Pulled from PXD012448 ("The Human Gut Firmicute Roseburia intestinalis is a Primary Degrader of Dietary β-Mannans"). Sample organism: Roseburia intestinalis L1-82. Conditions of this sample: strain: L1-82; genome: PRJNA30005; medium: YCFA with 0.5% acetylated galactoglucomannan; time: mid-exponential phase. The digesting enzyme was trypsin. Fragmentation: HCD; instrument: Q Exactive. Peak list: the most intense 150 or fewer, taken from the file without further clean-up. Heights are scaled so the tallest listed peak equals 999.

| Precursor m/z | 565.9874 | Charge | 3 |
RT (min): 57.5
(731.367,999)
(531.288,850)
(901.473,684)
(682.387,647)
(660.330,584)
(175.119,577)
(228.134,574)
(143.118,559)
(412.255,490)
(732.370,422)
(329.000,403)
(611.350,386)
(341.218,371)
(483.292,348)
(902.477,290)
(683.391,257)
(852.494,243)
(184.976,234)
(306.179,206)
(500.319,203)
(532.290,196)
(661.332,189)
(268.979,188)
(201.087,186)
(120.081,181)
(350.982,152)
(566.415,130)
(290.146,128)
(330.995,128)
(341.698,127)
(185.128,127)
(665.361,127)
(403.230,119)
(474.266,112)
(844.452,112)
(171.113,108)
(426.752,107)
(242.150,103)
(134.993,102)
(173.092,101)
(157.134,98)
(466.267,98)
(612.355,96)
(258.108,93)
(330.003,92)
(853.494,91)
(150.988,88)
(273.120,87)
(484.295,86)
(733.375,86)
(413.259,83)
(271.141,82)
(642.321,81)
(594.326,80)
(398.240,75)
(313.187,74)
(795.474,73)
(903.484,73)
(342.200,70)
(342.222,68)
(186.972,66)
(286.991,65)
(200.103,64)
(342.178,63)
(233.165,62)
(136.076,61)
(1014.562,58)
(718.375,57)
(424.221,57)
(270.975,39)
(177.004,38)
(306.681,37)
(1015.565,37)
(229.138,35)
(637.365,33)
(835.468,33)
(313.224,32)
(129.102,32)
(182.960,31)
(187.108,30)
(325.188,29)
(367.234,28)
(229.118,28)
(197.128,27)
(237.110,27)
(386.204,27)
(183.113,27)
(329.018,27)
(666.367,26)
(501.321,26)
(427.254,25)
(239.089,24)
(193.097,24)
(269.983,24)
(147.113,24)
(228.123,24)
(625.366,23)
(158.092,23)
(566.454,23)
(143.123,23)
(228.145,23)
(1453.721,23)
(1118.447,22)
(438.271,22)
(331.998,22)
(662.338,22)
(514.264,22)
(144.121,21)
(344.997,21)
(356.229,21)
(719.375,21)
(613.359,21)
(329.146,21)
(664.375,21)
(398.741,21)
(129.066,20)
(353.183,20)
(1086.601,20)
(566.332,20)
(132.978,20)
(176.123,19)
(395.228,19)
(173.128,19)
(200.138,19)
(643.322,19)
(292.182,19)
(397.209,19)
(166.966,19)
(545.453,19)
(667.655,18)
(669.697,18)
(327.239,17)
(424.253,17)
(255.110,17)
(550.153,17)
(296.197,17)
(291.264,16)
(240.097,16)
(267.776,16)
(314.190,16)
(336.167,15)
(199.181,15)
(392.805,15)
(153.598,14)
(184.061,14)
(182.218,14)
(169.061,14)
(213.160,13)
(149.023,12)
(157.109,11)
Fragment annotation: [(731.367, "y7"), (531.288, "y5"), (901.473, "y9"), (682.387, "b7"), (660.330, "y6"), (175.119, "y1"), (228.134, "b2"), (143.118, "a1"), (412.255, "b4"), (732.370, "y7 isotope"), (611.350, "b6"), (341.218, "b3"), (483.292, "b5"), (902.477, "y9 isotope"), (683.391, "b7 isotope"), (852.494, "b9"), (532.290, "y5 isotope"), (661.332, "y6 isotope"), (201.087, "int AE"), (290.146, "y2"), (185.128, "int IA"), (665.361, "b7-NH3"), (403.230, "y3"), (474.266, "y4"), (844.452, "y8"), (171.113, "b1"), (242.150, "int GIA"), (173.092, "int AE-CO"), (157.134, "int IA-CO"), (612.355, "b6 isotope"), (258.108, "int AEG"), (853.494, "b9 isotope"), (273.120, "y2-NH3"), (484.295, "b5 isotope"), (733.375, "y7 2nd isotope"), (413.259, "b4 isotope"), (271.141, "int AAQ"), (642.321, "y6-H2O"), (594.326, "b6-NH3"), (313.187, "int QAL"), (795.474, "b8"), (903.484, "y9 2nd isotope"), (200.103, "int AQ"), (342.178, "int AAQA"), (1014.562, "y10"), (1015.565, "y10 isotope"), (229.138, "b2 isotope"), (835.468, "b9-NH3"), (313.224, "a3"), (229.118, "int LD"), (386.204, "y3-NH3"), (666.367, "b7-NH3 isotope"), (158.092, "y1-NH3"), (662.338, "y6 2nd isotope"), (514.264, "y5-NH3"), (144.121, "a1 isotope"), (613.359, "b6 2nd isotope"), (329.146, "int AEGA"), (664.375, "b7-H2O"), (129.066, "int GA"), (176.123, "y1 isotope"), (200.138, "a2"), (643.322, "y6-H2O isotope"), (240.097, "int AEG-H2O"), (314.190, "int QAL isotope"), (157.109, "y1-H2O")]
Peptide: [Carbamidomethyl]-IGIAAQALGIAEGALDR
Conf.: 0.80
Other candidates: n/a
Observed mass: 1694.940 Da